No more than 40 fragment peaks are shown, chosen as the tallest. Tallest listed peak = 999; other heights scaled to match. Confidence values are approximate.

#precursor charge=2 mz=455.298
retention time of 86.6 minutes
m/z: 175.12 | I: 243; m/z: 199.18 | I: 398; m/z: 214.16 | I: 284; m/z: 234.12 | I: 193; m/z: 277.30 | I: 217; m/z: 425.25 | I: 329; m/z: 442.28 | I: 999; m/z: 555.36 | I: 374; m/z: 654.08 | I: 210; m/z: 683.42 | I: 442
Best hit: ILQIPGIR, probability 99%
Elemental formula: C42H76N12O10 | Calculated monoisotopic mass: 908.5807 Da | Intensity explained: 75% | Source protein: tRNA modification GTPase MnmE (mnmE, B4F0U0) | Location: 97-104 | Species: Proteus mirabilis | Residues whose order the peaks leave open: P5-I7
Peak assignments: {"442.28": "y4", "683.42": "y6", "199.18": "a2", "555.36": "y5", "425.25": "y4-NH3", "175.12": "y1"}

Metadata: The study's record names Candida albicans and Proteus mirabilis HI4320. Recorded for this sample: strain: HI4320; medium: KBM cell culture medium; treatment: none (unconditioned medium); time: 5 h. Enzyme used for proteolysis: trypsin. The instrument used was Q Exactive HF.